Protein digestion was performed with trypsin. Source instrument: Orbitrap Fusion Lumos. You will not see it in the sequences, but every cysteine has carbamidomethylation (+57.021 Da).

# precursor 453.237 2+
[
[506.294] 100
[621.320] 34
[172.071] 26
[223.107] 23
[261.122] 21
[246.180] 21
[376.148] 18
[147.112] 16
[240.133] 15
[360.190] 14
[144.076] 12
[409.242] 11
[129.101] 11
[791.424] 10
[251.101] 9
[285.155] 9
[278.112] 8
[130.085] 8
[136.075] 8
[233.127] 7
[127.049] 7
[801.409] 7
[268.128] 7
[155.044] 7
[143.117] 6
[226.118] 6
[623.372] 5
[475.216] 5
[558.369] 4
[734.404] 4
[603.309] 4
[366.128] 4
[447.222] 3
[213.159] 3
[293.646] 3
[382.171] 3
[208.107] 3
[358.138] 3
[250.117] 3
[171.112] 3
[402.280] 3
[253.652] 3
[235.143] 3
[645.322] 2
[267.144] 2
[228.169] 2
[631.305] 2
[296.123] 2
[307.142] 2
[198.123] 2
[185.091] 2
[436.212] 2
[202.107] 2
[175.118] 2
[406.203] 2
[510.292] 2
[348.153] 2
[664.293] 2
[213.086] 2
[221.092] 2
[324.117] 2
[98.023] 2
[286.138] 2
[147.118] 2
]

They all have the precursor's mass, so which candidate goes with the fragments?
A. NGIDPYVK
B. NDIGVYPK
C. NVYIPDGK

It's A: NGIDPYVK.

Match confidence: confident, 99%
Annotation:
129.101 y_1-H2O
130.085 y_1-NH3
136.075 imm Y
143.117 int GI-CO
144.076 a_2
147.112 y_1
155.044 b_2-NH3
171.112 int GI
172.071 b_2
185.091 int DP-CO
213.086 int DP
228.169 y_2-H2O
233.127 int PY-CO
246.180 y_2
253.652 y_4++
261.122 int PY
267.144 b_3-H2O
268.128 b_3-NH3
285.155 b_3
286.138 int GID
360.190 int PYV
376.148 int DPY
382.171 b_4-H2O
409.242 y_3
475.216 int DPYV
506.294 y_4
603.309 y_5-H2O
621.320 y_5
734.404 y_6
791.424 y_7